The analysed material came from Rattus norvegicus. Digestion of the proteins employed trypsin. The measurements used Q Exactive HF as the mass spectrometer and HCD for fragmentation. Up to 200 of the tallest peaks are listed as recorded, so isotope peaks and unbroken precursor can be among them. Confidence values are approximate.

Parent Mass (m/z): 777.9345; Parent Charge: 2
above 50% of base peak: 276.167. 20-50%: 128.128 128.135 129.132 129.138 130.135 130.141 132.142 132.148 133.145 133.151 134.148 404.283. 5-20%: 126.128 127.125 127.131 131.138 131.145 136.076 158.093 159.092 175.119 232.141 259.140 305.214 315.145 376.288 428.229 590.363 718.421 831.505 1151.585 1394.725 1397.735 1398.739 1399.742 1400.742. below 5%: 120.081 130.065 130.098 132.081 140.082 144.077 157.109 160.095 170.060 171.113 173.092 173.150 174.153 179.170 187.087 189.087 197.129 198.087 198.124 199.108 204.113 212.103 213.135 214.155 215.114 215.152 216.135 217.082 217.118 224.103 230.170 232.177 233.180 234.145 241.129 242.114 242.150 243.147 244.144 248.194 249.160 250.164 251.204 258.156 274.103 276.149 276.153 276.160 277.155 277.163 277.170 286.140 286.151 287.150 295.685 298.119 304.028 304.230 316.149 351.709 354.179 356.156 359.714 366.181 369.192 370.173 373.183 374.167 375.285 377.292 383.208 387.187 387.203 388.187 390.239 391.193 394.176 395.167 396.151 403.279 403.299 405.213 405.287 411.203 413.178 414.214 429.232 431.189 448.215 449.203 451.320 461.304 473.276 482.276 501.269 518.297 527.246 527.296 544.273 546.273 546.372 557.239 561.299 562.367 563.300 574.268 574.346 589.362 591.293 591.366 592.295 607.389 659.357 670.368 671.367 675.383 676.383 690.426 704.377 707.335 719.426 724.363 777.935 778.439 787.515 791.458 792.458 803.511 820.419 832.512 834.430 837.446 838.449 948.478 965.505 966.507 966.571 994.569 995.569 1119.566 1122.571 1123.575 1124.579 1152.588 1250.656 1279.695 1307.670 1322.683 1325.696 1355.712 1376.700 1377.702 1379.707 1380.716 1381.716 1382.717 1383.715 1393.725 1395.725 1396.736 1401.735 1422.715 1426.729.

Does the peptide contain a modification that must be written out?
Affirmative: a TMTpro tag on the N-terminus.

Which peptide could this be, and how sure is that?
(+304.21)-VWQLYIGDTR (confidence 0.99)

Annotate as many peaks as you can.
175.119 → y_1
276.167 → y_2
391.193 → y_3
448.215 → y_4
561.299 → y_5
724.363 → y_6
837.446 → y_7
965.505 → y_8
1151.585 → y_9
404.283 → b_1
590.363 → b_2
718.421 → b_3
831.505 → b_4
994.569 → b_5
1279.695 → b_8
157.109 → y_1-H2O
158.093 → y_1-NH3
258.156 → y_2-H2O
259.140 → y_2-NH3
373.183 → y_3-H2O
374.167 → y_3-NH3
431.189 → y_4-NH3
544.273 → y_5-NH3
707.335 → y_6-NH3
820.419 → y_7-NH3
948.478 → y_8-NH3
376.288 → a_1
562.367 → a_2
690.426 → a_3
803.511 → a_4
966.571 → a_5
777.935 → prec++
171.113 → internal IG
189.087 → internal DT-CO
214.155 → internal QL-CO
217.082 → internal DT
242.150 → internal QL
249.160 → internal LY-CO
274.103 → internal GDT
277.155 → internal LY
286.140 → internal IGD
287.150 → internal WQ-CO
315.145 → internal WQ
387.187 → internal IGDT
390.239 → internal LYI
405.213 → internal QLY
428.229 → internal WQL
449.203 → internal YIGD
518.297 → internal QLYI
591.293 → internal WQLY
136.076 → immonium Y
159.092 → immonium W
305.214 → whole tag
126.128 → reporter ion
127.125 → reporter ion
127.131 → reporter ion
128.128 → reporter ion
128.135 → reporter ion
129.132 → reporter ion
129.138 → reporter ion
130.135 → reporter ion
130.141 → reporter ion
131.138 → reporter ion
131.145 → reporter ion
132.142 → reporter ion
132.148 → reporter ion
133.145 → reporter ion
133.151 → reporter ion
134.148 → reporter ion
160.095 → immonium W M+1
250.164 → internal LY-CO M+1
277.170 → y_2 M+1
316.149 → internal WQ M+1
377.292 → a_1 M+1
405.287 → b_1 M+1
429.232 → internal WQL M+1
591.366 → b_2 M+1
592.295 → internal WQLY M+1
719.426 → b_3 M+1
778.439 → prec++ M+1
832.512 → b_4 M+1
838.449 → y_7 M+1
966.507 → y_8 M+1
995.569 → b_5 M+1
1152.588 → y_9 M+1

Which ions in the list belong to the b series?
b1, b2, b3, b4, b5 and b8.

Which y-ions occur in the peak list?
y1, y2, y3, y4, y5, y6, y7, y8 and y9.